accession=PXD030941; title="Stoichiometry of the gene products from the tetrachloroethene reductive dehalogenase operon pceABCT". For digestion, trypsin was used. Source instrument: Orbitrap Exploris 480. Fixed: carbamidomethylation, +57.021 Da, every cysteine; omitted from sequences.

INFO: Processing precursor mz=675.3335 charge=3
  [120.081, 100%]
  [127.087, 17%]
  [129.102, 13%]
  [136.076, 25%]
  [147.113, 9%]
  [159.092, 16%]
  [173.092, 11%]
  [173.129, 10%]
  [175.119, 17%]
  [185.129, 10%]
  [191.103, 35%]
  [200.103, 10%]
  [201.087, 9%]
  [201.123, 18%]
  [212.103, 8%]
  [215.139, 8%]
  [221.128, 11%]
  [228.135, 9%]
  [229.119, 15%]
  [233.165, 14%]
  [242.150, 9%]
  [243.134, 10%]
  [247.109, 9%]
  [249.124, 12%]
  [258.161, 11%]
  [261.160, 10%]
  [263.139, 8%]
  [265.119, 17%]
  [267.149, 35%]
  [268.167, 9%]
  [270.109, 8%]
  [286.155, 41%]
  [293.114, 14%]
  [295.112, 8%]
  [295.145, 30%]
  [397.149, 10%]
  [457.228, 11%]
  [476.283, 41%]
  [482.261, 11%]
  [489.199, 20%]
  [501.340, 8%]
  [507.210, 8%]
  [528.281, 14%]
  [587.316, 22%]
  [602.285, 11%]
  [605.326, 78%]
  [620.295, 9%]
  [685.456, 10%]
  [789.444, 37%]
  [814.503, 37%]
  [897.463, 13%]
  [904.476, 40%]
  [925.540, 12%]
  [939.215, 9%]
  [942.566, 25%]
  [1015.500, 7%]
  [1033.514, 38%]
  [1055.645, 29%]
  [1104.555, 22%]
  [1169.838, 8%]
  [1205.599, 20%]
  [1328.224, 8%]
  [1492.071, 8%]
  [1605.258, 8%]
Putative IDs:
  EYVDIAQTAEDLAESLTR (confident, 99%)
Formula: C86H138N22O34
Matched intensity: 36%
Cleavages seen: 11 of 17
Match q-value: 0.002
Stretches of unproven order: E1-Y2, V3-D4, A6-Q7, L12-A13, S15-T17
Fragment assignments:
  [120.081, 100%] "unknown"
  [127.087, 17%] "unknown"
  [129.102, 13%] "unknown"
  [136.076, 25%] "immonium Y"
  [147.113, 9%] "unknown"
  [159.092, 16%] "unknown"
  [173.092, 11%] "unknown"
  [173.129, 10%] "unknown"
  [175.119, 17%] "y1"
  [185.129, 10%] "unknown"
  [191.103, 35%] "unknown"
  [200.103, 10%] "unknown"
  [201.087, 9%] "unknown"
  [201.123, 18%] "unknown"
  [212.103, 8%] "unknown"
  [215.139, 8%] "unknown"
  [221.128, 11%] "unknown"
  [228.135, 9%] "unknown"
  [229.119, 15%] "unknown"
  [233.165, 14%] "unknown"
  [242.150, 9%] "unknown"
  [243.134, 10%] "unknown"
  [247.109, 9%] "unknown"
  [249.124, 12%] "unknown"
  [258.161, 11%] "unknown"
  [261.160, 10%] "unknown"
  [263.139, 8%] "unknown"
  [265.119, 17%] "a2"
  [267.149, 35%] "unknown"
  [268.167, 9%] "unknown"
  [270.109, 8%] "unknown"
  [286.155, 41%] "unknown"
  [293.114, 14%] "b2"
  [295.112, 8%] "unknown"
  [295.145, 30%] "unknown"
  [397.149, 10%] "unknown"
  [457.228, 11%] "unknown"
  [476.283, 41%] "y4"
  [482.261, 11%] "unknown"
  [489.199, 20%] "b4-H2O"
  [501.340, 8%] "unknown"
  [507.210, 8%] "b4"
  [528.281, 14%] "unknown"
  [587.316, 22%] "y5-H2O"
  [602.285, 11%] "b5-H2O"
  [605.326, 78%] "y5"
  [620.295, 9%] "b5"
  [685.456, 10%] "unknown"
  [789.444, 37%] "y7"
  [814.503, 37%] "unknown"
  [897.463, 13%] "unknown"
  [904.476, 40%] "y8"
  [925.540, 12%] "unknown"
  [939.215, 9%] "unknown"
  [942.566, 25%] "unknown"
  [1015.500, 7%] "y9-H2O"
  [1033.514, 38%] "y9"
  [1055.645, 29%] "unknown"
  [1104.555, 22%] "y10"
  [1169.838, 8%] "unknown"
  [1205.599, 20%] "y11"
  [1328.224, 8%] "unknown"
  [1492.071, 8%] "unknown"
  [1605.258, 8%] "unknown"
Probably co-isolated: FFIQEALQLLK (2+, m/z 675.40): 147.11 (y1) | 295.15 (b2) | 501.34 (y4) | 814.50 (y7) | 942.57 (y8) | 1055.65 (y9)